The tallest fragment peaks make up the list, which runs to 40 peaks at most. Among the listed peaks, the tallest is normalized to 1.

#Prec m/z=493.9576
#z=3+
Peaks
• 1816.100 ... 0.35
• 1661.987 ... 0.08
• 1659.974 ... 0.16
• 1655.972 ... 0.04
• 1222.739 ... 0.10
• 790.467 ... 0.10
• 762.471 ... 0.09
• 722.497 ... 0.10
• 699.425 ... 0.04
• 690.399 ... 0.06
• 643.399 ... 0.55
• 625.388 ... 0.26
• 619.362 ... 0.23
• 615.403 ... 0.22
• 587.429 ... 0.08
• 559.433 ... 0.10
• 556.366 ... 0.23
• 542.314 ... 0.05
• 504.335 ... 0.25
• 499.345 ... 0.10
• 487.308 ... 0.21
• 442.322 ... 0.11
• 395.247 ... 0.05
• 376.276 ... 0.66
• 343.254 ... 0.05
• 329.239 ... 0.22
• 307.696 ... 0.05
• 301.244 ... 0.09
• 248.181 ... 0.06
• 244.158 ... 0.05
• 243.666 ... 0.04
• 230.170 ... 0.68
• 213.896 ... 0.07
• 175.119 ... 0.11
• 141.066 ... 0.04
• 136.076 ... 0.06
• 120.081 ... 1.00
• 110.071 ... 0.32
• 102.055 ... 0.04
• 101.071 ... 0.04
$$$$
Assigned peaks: 120.081 imm(F) | 230.170 intact tag | 376.276 y1 | 643.399 b5 | 625.388 b5-H2O | 504.335 y2 | 556.366 b4 | 619.362 y3 | 615.403 a5 | 329.239 b1 | 487.308 y2-NH3 | 442.322 b2 | 790.467 b6 | 499.345 b3 | 301.244 a1 | 762.471 a6 | 690.399 y4 | 244.158 y2-NH3++ | 101.071 imm(Q)
Likeliest peptide: [+229.1629]-VLGGSFADQK[+229.1629], confident
Precursor mass error: +0.7 ppm; Share of listed intensity explained: 72%; Backbone bonds with an ion: 9 of 9

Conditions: Material from Homo sapiens was analysed. Conditions of this sample: material: esophageal biopsy; multiplexed: Barrett's esophagus, paired adjacent normal and non-Barrett's control biopsies. Digest: trypsin. Acquisition was done on Q Exactive HF-X. Fragments with a clear isotope pattern were recalculated as singly charged ions.